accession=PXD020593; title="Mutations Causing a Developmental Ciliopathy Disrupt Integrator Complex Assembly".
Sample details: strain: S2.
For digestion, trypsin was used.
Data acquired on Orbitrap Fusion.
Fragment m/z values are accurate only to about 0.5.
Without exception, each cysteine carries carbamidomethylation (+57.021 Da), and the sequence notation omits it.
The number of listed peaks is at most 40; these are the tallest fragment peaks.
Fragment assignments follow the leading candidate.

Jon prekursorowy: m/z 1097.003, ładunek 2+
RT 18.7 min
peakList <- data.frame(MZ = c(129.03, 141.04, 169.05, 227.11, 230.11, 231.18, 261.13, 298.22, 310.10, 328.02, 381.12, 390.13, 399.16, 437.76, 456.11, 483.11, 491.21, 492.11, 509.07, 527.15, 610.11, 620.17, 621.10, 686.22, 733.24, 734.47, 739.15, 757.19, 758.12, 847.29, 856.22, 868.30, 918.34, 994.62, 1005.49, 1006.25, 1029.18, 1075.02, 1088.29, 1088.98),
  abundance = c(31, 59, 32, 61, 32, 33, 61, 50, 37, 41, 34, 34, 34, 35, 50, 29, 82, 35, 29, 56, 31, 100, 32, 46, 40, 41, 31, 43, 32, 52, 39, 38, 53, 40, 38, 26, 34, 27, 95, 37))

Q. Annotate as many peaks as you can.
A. 129.03 -> y1-H2O, 141.04 -> a2, 169.05 -> b2, 261.13 -> y2, 381.12 -> b4-H2O, 390.13 -> y3, 399.16 -> b4, 491.21 -> y4, 492.11 -> y4 iso1, 509.07 -> b5-H2O, 527.15 -> b5, 620.17 -> y5, 621.10 -> y5 iso1, 733.24 -> y6, 757.19 -> b7, 847.29 -> y7, 856.22 -> b8, 918.34 -> y8, 1005.49 -> y9

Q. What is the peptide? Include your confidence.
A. APETQTEVSNMSANIETENK (prob. 0.99)

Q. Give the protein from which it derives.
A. Coilin (coil, A1Z7A8, Drosophila melanogaster), residues 166 to 185.

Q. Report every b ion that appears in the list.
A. b2, b4, b5, b7 and b8.

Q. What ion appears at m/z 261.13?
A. The ion observed at m/z 261.13 is y2. It represents the last 2 residues (NK), charge 1+.